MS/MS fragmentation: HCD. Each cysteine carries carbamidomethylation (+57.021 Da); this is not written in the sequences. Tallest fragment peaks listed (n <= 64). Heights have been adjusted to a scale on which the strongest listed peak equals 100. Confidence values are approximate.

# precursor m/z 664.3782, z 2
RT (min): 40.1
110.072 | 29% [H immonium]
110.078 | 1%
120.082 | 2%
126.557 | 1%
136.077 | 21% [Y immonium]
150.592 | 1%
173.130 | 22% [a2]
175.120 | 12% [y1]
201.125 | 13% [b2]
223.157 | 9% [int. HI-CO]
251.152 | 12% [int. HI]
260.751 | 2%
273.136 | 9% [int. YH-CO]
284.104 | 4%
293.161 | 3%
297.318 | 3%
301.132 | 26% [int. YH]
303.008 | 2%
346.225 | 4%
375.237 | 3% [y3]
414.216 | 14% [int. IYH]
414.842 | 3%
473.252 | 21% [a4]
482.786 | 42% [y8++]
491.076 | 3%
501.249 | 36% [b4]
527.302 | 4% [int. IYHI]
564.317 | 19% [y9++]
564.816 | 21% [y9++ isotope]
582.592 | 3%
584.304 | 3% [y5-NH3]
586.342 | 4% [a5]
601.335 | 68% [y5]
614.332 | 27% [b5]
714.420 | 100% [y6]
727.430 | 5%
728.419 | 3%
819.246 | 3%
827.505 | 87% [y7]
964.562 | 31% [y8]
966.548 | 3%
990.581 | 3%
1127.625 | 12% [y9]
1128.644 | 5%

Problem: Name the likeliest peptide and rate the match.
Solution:
1) SIYHILPETVR (confidence 99%)

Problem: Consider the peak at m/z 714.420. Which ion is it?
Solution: m/z 714.420 is y6: the last 6 residues (LPETVR), charge 1+.

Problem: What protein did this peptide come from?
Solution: Putative methyltransferase NSUN7 (NSUN7, Q8NE18), residues 183 to 193.

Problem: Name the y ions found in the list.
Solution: y1, y3, y5, y6, y7, y8 and y9.

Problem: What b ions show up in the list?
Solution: b2, b4 and b5.